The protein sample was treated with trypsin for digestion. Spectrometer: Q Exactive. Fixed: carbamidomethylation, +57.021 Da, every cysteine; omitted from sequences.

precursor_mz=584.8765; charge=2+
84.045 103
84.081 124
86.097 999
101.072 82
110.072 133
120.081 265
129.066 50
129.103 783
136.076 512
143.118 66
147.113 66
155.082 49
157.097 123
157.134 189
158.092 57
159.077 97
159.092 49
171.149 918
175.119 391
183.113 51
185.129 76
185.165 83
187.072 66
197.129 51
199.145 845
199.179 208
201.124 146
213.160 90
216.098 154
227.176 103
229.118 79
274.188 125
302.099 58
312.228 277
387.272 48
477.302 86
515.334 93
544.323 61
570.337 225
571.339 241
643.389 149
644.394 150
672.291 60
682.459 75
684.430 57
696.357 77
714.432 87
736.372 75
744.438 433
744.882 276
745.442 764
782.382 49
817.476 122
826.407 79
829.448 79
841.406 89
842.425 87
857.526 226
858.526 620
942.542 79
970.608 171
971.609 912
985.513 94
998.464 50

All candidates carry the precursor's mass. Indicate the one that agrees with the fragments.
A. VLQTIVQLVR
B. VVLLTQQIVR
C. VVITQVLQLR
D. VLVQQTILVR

B, sequence VVLLTQQIVR. The counts of b and y ions that match are 5 for A, 10 for B, 5 for C and 6 for D.

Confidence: firm, 99%
Peaks accounted for: 84.045 (imm Q-NH3); 86.097 (imm L/I); 101.072 (imm Q); 158.092 (y(1)-NH3); 171.149 (a(2)); 175.119 (y(1)); 199.145 (b(2)); 274.188 (y(2)); 312.228 (b(3)); 387.272 (y(3)); 515.334 (y(4)); 643.389 (y(5)); 744.438 (y(6)); 857.526 (y(7)); 970.608 (y(8))